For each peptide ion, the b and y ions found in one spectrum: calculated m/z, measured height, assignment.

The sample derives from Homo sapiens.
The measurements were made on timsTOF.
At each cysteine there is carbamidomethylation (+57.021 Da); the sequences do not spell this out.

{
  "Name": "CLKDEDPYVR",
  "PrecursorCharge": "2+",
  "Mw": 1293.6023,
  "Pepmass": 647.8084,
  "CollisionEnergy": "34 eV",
  "peak_mz": [761.313, 534.303, 1021.495, 893.400, 517.244, 402.217, 274.122, 778.373, 437.251, 1134.579, 649.330, 1021.430, 646.286, 1120.498],
  "i": [100, 70, 61, 33, 22, 21, 17, 14, 13, 12, 11, 11, 9, 6],
  "label": ["b6+", "y4+", "y8+", "y7+", "b4+", "b3+", "b2+", "y6+", "y3+", "y9+", "y5+", "b8+", "b5+", "b9+"]
}

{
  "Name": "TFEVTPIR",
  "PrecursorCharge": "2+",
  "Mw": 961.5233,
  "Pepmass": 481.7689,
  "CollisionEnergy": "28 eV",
  "peak_mz": [714.414, 585.372, 486.303, 385.256, 378.166, 861.483, 249.123, 477.234, 675.335, 578.282],
  "i": [100, 52, 26, 19, 12, 8, 5, 5, 3, 3],
  "label": ["y6+", "y5+", "y4+", "y3+", "b3+", "y7+", "b2+", "b4+", "b6+", "b5+"]
}

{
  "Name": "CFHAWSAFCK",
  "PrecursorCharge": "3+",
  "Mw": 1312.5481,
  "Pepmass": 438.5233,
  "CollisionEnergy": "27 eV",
  "peak_mz": [445.165, 307.143, 308.106, 525.249, 612.281, 869.397, 702.282, 395.160, 516.202, 454.212, 789.314],
  "i": [100, 93, 78, 65, 59, 48, 47, 43, 43, 36, 36],
  "label": ["b3+", "y2+", "b2+", "y4+", "y5+", "y7+", "b5+", "b6++", "b4+", "y3+", "b6+"]
}

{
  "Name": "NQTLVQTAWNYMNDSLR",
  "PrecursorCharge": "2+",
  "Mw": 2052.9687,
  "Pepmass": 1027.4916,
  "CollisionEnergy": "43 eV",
  "peak_mz": [457.241, 243.109, 1198.531, 375.235, 344.156, 785.415, 1319.638, 684.367, 604.305, 898.409, 1156.575, 1012.452, 856.452, 490.262, 735.345, 1269.568, 1597.743, 1370.616, 556.309, 1498.674, 1042.532],
  "i": [100, 82, 74, 66, 62, 55, 55, 52, 51, 50, 50, 43, 42, 41, 40, 35, 35, 31, 29, 20, 17],
  "label": ["b4+", "b2+", "y9+", "y3+", "b3+", "b7+", "b11+", "b6+", "y5+", "y7+", "b10+", "y8+", "b8+", "y4+", "y6+", "y10+", "y13+", "y11+", "b5+", "y12+", "b9+"]
}

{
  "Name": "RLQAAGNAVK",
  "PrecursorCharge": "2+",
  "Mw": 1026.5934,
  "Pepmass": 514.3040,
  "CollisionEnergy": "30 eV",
  "peak_mz": [540.325, 782.427, 711.390, 246.181, 559.320, 597.347, 881.495, 398.251, 469.288, 630.357, 871.500],
  "i": [100, 86, 69, 60, 43, 41, 36, 18, 16, 15, 13],
  "label": ["b5+", "b8+", "b7+", "y2+", "y6+", "b6+", "b9+", "b3+", "b4+", "y7+", "y9+"]
}

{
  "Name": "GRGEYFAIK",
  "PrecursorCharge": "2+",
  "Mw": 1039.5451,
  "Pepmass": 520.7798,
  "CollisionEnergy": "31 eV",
  "peak_mz": [781.363, 710.326, 894.447, 563.257, 260.197, 400.194, 641.366, 827.430, 331.234, 478.302],
  "i": [100, 39, 23, 18, 17, 15, 9, 7, 5, 4],
  "label": ["b7+", "b6+", "b8+", "b5+", "y2+", "b4+", "y5+", "y7+", "y3+", "y4+"]
}

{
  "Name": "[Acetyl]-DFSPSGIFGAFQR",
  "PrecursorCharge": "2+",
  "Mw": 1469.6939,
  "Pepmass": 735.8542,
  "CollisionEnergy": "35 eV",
  "peak_mz": [1079.563, 725.373, 521.283, 305.113, 895.478, 489.198, 303.178, 576.230, 578.305, 450.246, 893.404, 633.251, 838.457, 1166.595, 982.510, 950.425, 392.145, 746.336],
  "i": [100, 96, 72, 71, 71, 69, 66, 63, 62, 57, 57, 54, 50, 38, 34, 31, 30, 23],
  "label": ["y10+", "y6+", "y4+", "b2+", "y8+", "b4+", "y2+", "b5+", "y5+", "y3+", "b8+", "b6+", "y7+", "y11+", "y9+", "b9+", "b3+", "b7+"]
}

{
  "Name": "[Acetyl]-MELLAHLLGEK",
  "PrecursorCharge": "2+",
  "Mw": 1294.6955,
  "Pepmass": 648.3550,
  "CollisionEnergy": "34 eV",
  "peak_mz": [767.441, 416.185, 600.306, 880.525, 333.177, 276.155, 696.404, 1020.555, 559.345, 303.101, 993.609, 963.533, 529.269, 446.261, 1149.597, 850.449, 737.365, 1122.652],
  "i": [100, 92, 82, 79, 64, 52, 51, 51, 48, 48, 45, 43, 41, 33, 30, 29, 28, 17],
  "label": ["y7+", "b3+", "b5+", "y8+", "y3+", "y2+", "y6+", "b9+", "y5+", "b2+", "y9+", "b8+", "b4+", "y4+", "b10+", "b7+", "b6+", "y10+"]
}

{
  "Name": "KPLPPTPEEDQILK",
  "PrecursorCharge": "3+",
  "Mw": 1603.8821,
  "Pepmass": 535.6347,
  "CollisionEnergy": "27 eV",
  "peak_mz": [486.256, 317.700, 633.832, 533.345, 634.392, 874.452, 339.239, 616.366, 860.488, 745.409, 971.504, 436.292],
  "i": [100, 86, 58, 53, 53, 40, 36, 35, 28, 25, 17, 16],
  "label": ["y8++", "b6++", "y11++", "b5+", "b6+", "y7+", "b3+", "y5+", "b8+", "y6+", "y8+", "b4+"]
}

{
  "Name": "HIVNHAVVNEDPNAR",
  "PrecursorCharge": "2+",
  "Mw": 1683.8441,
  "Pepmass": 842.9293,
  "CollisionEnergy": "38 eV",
  "peak_mz": [1221.597, 251.150, 771.426, 457.252, 350.219, 1325.660, 1013.501, 1228.607, 1113.580, 815.364, 572.279, 870.494, 601.320, 1084.538, 1434.708, 914.433, 672.358],
  "i": [100, 93, 73, 60, 53, 50, 44, 42, 41, 40, 39, 38, 34, 33, 33, 31, 26],
  "label": ["y11+", "b2+", "b7+", "y4+", "b3+", "b12+", "y9+", "b11+", "b10+", "y7+", "y5+", "b8+", "b5+", "y10+", "y13+", "y8+", "b6+"]
}

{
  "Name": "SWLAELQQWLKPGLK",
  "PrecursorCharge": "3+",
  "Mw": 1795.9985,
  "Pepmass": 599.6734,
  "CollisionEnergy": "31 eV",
  "peak_mz": [414.271, 762.451, 549.327, 274.119, 605.869, 655.450, 458.240, 1097.647, 542.366, 387.203, 705.909, 670.390, 1339.773, 1210.731, 841.529, 969.588],
  "i": [100, 87, 70, 54, 46, 29, 25, 23, 23, 19, 18, 15, 15, 14, 14, 10],
  "label": ["y4+", "y13++", "y9++", "b2+", "y10++", "y6+", "b4+", "y9+", "y5+", "b3+", "y12++", "y11++", "y11+", "y10+", "y7+", "y8+"]
}

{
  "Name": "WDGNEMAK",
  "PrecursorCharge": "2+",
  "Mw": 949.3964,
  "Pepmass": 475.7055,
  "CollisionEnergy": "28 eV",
  "peak_mz": [649.297, 764.324, 349.190, 478.233, 602.221, 592.276, 804.298],
  "i": [100, 85, 83, 72, 61, 51, 29],
  "label": ["y6+", "y7+", "y3+", "y4+", "b5+", "y5+", "b7+"]
}